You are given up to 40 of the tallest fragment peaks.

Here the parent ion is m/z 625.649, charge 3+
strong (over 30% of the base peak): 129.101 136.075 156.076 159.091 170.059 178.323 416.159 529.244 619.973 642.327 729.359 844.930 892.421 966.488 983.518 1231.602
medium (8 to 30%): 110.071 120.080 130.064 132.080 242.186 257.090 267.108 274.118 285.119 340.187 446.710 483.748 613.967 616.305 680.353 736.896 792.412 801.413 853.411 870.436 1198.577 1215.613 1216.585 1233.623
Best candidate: WSELKPEIYSIIMEH
Estimated probability: 99%
Alternative assignments: none found
Modified residues: none; Elemental formula: C87H131N19O25S; Matched intensity: 83%; Cleavages seen: 13 of 14; Measured neutral mass: 1873.925 Da; Cleavage: one end was not made by the enzyme; Order not shown by the fragments: P6-E7
Peak annotations: 110.071 is immonium H; 136.075 is immonium Y; 156.076 is y_1; 159.091 is immonium W; 242.186 is int LK; 267.108 is y_2-H2O; 274.118 is b_2; 285.119 is y_2; 340.187 is int PEI; 416.159 is y_3; 446.710 is y_7++; 483.748 is b_8-NH3++; 529.244 is y_4; 616.305 is y_10++; 619.973 is precursor-NH3+++; 642.327 is y_5; 680.353 is y_11++; 729.359 is y_6; 736.896 is y_12++; 792.412 is y_13-H2O++; 801.413 is y_13++; 844.930 is y_14++; 853.411 is b_7-NH3; 870.436 is b_7; 892.421 is y_7; 966.488 is b_8-NH3; 983.518 is b_8; 1215.613 is b_10-H2O; 1216.585 is b_10-NH3; 1231.602 is y_10; 1233.623 is b_10

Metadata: Species listed for the study: Yarrowia lipolytica and Rhodotorula toruloides. Sample details: strain: IFO0880; material: cells; method: label-free data-dependent acquisition, Orbitrap Fusion Lumos. Digestion of the proteins employed trypsin. Dissociation method: HCD.